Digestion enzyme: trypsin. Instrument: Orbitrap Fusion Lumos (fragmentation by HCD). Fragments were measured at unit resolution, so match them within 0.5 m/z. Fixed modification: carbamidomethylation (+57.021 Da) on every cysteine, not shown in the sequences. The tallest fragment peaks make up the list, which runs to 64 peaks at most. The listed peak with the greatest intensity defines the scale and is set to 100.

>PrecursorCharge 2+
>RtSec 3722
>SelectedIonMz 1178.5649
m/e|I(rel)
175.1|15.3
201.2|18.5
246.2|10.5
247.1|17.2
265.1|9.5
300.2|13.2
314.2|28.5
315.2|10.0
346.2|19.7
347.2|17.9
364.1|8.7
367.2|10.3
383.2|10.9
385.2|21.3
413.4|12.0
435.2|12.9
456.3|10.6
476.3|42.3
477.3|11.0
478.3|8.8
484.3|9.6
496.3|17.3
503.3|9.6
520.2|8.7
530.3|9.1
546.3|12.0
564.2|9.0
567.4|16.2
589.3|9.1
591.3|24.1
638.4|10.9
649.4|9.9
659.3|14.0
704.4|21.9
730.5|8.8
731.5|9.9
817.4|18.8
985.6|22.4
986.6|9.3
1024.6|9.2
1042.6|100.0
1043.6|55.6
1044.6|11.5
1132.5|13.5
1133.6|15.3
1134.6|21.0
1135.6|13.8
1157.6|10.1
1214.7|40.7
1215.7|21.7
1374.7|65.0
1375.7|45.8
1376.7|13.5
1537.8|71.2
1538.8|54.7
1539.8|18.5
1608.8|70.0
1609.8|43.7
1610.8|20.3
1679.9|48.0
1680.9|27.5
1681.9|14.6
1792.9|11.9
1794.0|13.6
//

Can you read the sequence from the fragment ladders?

The neutral mass of the precursor (m/z 1178.5649, 2+) is 2355.115 Da.

y-ion ladder, read starting at the C-terminus, from H2O plus a proton (19.018):
y1 175.1: +156.1 = R
y2 246.2: +71.1 = A
y4 476.3: +230.1 = tentatively D + D, or E + T, or M + V, order unknown
y5 591.3: +115.0 = D
y6 704.4: +113.1 = L/I
y7 817.4: +113.0 = L/I
y9 985.6: +168.2 = tentatively A + P, order unknown
y10 1042.6: +57.0 = G
y11 1157.6: +115.0 = D
y12 1214.7: +57.1 = G
y13 1374.7: +160.0 = C(+57.02)
y14 1537.8: +163.1 = Y
y15 1608.8: +71.0 = A
y16 1679.9: +71.1 = A
y17 1792.9: +113.0 = L/I
From the final y ion to the whole peptide (MH+): 563.2 = a gap, left open

b series, N-terminal residue first, counted from a proton (1.007):
b2 265.1: +264.1 = tentatively T + Y, order unknown
b3 364.1: +99.0 = V
b4 435.2: +71.1 = A
b5 564.2: +129.0 = E
b? 1539.8: +975.6 = a gap, left open

Combined: <gap 264.1>VAELAAYCGDG<gap 168.2>LLD<gap 230.1>AR. These steps give only the mass of each gap. Read L as L or I.

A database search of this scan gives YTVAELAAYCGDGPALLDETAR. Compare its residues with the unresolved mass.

The gap of 264.1 is YT, calculated 264.111.
The gap of 168.2 is PA, calculated 168.090.
The gap of 230.1 is ET, calculated 230.090.
The whole peptide comes to 2355.105 Da, against 2355.115 measured.

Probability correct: 99%
Assignments: 1042.6 y10, 1537.8 y14, 1608.8 y15, 1374.7 y13, 1043.6 y10 M+1, 1538.8 y14 M+1, 1679.9 y16, 1375.7 y13 M+1, 1609.8 y15 M+1, 476.3 y4, 1214.7 y12, 1680.9 y16 M+1, 591.3 y5, 985.6 y9, 704.4 y6, 1215.7 y12 M+1, 346.2 b3-H2O, 817.4 y7, 1539.8 b15, 247.1 b2-H2O, 175.1 y1, 1794.0 y17 M+1, 435.2 b4, 546.3 b5-H2O, 1792.9 y17, 477.3 y4 M+1, 246.2 y2, 1157.6 y11, 649.4 a6, 265.1 b2, 986.6 y9 M+1, 1024.6 y10-H2O, 564.2 b5, 730.5 b7-H2O, 364.1 b3